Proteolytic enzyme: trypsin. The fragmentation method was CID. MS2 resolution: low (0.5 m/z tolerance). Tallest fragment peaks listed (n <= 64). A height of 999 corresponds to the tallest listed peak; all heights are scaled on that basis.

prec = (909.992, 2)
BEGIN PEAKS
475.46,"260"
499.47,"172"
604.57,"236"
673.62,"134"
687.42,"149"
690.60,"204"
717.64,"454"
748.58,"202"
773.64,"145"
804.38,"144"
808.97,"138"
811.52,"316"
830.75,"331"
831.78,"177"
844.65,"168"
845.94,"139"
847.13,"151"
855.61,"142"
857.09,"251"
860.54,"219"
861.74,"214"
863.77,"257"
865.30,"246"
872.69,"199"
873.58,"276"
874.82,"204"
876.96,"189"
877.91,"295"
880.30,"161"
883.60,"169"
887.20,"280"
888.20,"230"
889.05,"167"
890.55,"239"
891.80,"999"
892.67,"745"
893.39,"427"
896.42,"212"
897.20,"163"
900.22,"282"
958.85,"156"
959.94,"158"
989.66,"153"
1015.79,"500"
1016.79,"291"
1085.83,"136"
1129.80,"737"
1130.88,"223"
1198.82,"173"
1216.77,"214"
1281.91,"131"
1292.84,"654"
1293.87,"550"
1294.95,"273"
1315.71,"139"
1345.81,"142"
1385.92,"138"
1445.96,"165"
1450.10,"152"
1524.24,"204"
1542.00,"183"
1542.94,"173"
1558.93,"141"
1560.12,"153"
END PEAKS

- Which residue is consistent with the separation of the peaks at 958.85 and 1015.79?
  For a gap of 56.94, the match is glycine (G), with residue mass 57.02.

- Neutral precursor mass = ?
  1817.969 Da, where the mass equals 2 times (m/z − 1.00728).

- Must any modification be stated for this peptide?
  No, none.

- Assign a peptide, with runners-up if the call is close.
  GLNELYNGQILETIGGK
Match probability: 0.90

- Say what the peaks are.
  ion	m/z
y(5)	475.46
a(5)	499.47
y(6)	604.57
b(6)	690.60
y(7)	717.64
y(8)	830.75
y(8) 13C	831.78
b(8)-NH3	844.65
y(9)	958.85
b(9)	989.66
y(10)	1015.79
y(10) 13C	1016.79
y(11)	1129.80
y(11) 13C	1130.88
b(11)-NH3	1198.82
y(12)	1292.84
y(12) 13C	1293.87
b(13)	1445.96
b(14)-NH3	1542.00
b(14)-NH3 13C	1542.94
b(14)	1558.93
b(14) 13C	1560.12

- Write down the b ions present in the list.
  b6, b9, b13 and b14.